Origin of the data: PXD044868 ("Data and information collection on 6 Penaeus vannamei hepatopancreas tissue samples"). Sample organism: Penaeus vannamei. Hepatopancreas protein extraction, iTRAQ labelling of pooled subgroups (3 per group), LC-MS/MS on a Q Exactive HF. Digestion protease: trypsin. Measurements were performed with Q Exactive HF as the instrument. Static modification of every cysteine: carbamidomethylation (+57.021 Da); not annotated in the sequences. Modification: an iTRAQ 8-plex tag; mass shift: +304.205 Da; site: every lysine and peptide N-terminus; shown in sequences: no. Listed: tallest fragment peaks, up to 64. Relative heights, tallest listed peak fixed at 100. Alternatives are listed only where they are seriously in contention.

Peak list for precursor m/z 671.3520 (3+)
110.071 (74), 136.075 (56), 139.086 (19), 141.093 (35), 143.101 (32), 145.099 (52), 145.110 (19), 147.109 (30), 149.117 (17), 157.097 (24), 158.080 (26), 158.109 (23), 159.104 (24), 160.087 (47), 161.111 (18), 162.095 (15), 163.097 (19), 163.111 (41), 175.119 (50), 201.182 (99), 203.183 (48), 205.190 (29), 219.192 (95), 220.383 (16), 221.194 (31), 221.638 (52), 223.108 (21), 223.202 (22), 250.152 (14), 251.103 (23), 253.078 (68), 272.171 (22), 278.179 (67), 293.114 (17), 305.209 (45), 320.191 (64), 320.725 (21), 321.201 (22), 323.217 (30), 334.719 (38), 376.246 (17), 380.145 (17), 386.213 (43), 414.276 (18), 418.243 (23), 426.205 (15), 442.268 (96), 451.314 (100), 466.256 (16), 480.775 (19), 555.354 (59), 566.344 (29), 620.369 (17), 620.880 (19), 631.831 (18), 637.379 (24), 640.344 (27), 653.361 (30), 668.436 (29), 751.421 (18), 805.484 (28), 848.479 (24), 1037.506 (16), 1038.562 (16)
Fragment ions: H immonium 110.071; Y immonium 136.075; b1^2 221.638; b2^2 278.179; whole tag 305.209; b3^2 334.719; a1 414.276; b1 442.268; y1 451.314; b5^2 480.775; b2 555.354; y2 566.344; y3 637.379; b3 668.436; y4 751.421
Interpretation: HLIYEADDNADK, 99%
Theoretical neutral mass: 2011.0472 Da | Precursor error: -6.5 ppm | Share of listed intensity explained: 33% | Bond coverage: 8 of 11 | Species: Penaeus vannamei | Neutral mass: 2011.034 Da